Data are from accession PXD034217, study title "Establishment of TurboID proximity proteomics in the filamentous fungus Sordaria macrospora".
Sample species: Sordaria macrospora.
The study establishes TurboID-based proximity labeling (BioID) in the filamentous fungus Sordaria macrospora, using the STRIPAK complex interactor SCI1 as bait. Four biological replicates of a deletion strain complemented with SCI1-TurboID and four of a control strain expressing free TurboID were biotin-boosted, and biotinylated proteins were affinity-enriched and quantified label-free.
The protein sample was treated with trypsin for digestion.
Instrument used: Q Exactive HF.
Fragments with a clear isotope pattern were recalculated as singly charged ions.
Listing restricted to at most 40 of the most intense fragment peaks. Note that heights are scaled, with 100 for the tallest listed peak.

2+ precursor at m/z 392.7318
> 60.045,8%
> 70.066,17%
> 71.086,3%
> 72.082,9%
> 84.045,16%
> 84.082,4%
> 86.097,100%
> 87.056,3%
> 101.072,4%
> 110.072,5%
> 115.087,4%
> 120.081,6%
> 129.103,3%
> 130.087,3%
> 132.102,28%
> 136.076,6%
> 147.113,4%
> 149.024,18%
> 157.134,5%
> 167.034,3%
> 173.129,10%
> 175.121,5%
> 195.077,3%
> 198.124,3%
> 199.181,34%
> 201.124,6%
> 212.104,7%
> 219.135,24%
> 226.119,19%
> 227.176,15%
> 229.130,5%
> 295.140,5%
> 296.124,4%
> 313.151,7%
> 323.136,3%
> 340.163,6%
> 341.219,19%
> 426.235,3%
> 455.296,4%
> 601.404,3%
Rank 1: LINPQSL (80%)
Precursor neutral mass: 783.449 Da
Fragment annotation: immonium S (60.045), immonium P (70.066), immonium Q-NH3 (84.045), immonium L/I (86.097), immonium N (87.056), immonium Q (101.072), y1 (132.102), int. PQ-CO (198.124), a2 (199.181), y2-H2O (201.124), int. NP (212.104), y2 (219.135), int. PQ (226.119), b2 (227.176), int. PQS-H2O (295.140), int. PQS (313.151), int. NPQ (340.163), b3 (341.219), y4-H2O (426.235)